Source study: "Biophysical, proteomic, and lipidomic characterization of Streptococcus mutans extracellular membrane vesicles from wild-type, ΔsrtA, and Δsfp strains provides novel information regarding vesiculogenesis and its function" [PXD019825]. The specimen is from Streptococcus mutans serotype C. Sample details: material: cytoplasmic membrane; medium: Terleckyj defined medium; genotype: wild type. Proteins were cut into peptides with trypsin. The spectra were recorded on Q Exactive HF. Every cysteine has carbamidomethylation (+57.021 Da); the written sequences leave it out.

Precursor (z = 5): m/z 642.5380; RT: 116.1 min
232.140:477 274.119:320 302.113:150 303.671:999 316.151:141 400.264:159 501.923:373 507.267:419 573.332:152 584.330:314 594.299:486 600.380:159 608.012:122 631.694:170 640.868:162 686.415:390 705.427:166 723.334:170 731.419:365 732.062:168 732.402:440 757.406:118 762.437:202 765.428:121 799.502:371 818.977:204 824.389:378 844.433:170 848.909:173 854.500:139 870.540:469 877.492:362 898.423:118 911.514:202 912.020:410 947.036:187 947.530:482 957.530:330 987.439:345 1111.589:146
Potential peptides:
1. VVICGGGDSAVDWANALDKIAESVTLVHRR	probable, 90%
PTMs: only the fixed ones
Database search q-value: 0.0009
Source protein: Ferredoxin--NADP reductase (SMU_869, Q8DUN5)
Taxon: Streptococcus mutans
Measured neutral mass: 3207.654 Da
Ions assigned:
584.330	y10 2+
608.012	y16 3+
631.694	y17 3+
640.868	y11 2+
732.062	y19 3+
762.437	y13 2+
818.977	y14 2+
854.500	y15 2+
898.423	b10-H2O
911.514	y16 2+
912.020	y16 2+ isotope
947.036	y17 2+
Another precursor seems to contribute: TVDLSKAELVALIQNAIK, charge 3, m/z 642.71; its peaks: b3 316.151, y5 573.332, y6 686.415, y7 799.502, y8 870.540